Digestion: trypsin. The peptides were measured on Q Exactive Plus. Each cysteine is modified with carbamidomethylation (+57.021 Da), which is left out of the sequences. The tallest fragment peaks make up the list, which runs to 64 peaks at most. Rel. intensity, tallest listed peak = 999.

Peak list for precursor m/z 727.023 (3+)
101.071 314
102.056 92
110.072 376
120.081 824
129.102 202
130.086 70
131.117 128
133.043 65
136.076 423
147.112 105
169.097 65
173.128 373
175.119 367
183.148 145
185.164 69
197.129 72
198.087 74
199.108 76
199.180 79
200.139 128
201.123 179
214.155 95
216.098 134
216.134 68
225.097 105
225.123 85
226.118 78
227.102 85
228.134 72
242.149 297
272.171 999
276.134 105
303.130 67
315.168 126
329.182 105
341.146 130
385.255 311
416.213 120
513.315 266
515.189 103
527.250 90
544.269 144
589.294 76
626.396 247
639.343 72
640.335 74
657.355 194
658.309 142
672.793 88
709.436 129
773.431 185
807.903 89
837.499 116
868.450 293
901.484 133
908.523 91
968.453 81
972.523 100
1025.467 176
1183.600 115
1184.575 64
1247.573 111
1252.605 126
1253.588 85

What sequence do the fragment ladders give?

For the precursor at m/z 727.023 in charge state 3+, the neutral mass is 2178.047 Da.

y ladder as read from the C-terminus, with water plus a proton (19.018) as the base:
y1 175.119: +156.101 = R
y2 272.171: +97.052 = P
y3 385.255: +113.084 = L/I
y4 513.315: +128.060 = Q
y5 626.396: +113.081 = L/I
y6 773.431: +147.035 = M(+15.99)
y7 901.484: +128.053 = Q
y8 972.523: +71.039 = A
y10 1247.573: +275.050 = tentatively C(+57.02) + D, order unknown
Remaining mass between the last y ion and MH+: 931.48 = an unassigned stretch

From the N-terminus, the b series, with one proton (1.007) as its origin:
b2 242.149: +241.142 = tentatively L/I + Q, order unknown
b3 329.182: +87.033 = S
b4 416.213: +87.031 = S
b5 544.269: +128.056 = Q
b6 657.355: +113.086 = L/I

Joining the ladders at b 657.355 and y 1247.573: 275.13 = tentatively F + Q, or K + M(+15.99), order unknown

These steps get as far as {241.142}SSQL{275.13}{275.050}AQM(+15.99)LQLPR, leaving the gaps open. Any L could be I.

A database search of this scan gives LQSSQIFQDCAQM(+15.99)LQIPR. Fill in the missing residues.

241.142 Da is LQ, whose residues add up to 241.143.
275.13 Da is FQ, whose residues add up to 275.127.
275.050 Da is DC(+57.02), whose residues add up to 275.058.
Peptide mass: 2178.056 Da (calculated).

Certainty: 99%
Peak labels:
  101.071 imm Q
  120.081 imm F
  133.043 imm C(cam)
  175.119 y1
  198.087 int. QS-H2O
  214.155 a2
  216.098 int. QS
  225.123 b2-NH3
  242.149 b2
  272.171 y2
  276.134 int. FQ
  303.130 int. QSS
  329.182 b3
  385.255 y3
  416.213 b4
  513.315 y4
  527.250 b5-NH3
  544.269 b5
  626.396 y5
  639.343 b6-H2O
  640.335 b6-NH3
  657.355 b6
  709.436 y6-CH4SO
  773.431 y6
  901.484 y7
  908.523 y8-CH4SO
  972.523 y8
  1247.573 y10